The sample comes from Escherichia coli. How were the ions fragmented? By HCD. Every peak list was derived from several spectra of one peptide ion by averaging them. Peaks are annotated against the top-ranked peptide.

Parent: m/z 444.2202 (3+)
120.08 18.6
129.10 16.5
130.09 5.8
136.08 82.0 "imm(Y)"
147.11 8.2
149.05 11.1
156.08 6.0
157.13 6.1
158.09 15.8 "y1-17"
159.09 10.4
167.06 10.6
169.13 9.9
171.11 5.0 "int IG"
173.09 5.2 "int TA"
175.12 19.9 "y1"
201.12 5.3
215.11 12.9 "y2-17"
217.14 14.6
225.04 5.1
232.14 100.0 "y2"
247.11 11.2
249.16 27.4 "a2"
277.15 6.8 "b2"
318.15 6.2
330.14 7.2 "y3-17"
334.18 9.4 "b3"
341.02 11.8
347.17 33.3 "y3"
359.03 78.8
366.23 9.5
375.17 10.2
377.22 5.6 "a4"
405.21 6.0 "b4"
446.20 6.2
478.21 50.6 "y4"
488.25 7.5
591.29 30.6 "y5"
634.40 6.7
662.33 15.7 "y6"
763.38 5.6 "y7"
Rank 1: YIGAYTALMDGR
Est. probability: 99%
Not ruled out: n/a
Modifications: none
Chemical formula: C59H91N15O18S
Bonds covered: 10 of 11
From protein: Acetate kinase (ackA, P0A6A3)
Order not shown by the fragments: Y1-I2